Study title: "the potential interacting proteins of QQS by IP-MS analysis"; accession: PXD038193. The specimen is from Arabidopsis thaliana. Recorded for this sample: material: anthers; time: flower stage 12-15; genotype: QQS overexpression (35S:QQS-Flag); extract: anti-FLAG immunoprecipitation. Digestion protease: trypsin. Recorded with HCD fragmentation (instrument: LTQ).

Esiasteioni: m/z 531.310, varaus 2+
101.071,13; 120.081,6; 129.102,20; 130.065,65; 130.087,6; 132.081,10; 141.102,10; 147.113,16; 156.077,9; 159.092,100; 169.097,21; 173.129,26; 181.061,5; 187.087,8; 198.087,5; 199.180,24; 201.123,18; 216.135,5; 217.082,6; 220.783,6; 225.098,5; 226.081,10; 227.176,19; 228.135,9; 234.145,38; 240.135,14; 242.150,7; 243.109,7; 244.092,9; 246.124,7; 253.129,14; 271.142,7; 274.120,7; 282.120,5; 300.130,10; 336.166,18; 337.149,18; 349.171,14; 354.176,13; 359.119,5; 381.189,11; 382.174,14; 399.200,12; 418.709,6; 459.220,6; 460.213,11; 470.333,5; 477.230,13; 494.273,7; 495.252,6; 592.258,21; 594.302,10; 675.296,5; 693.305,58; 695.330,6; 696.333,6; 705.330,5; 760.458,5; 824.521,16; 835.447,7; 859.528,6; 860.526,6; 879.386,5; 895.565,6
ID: ILLQVQNPH (confidence 60%); alternatively another sequence or form (confidence 40%)
Neutral mass: 1060.605 Da
Fragment assignments:
y1 156.077
y2 253.129
y5 594.302
y7 835.447
b2 227.176
y6-NH3 705.330
a2 199.180
imm Q 101.071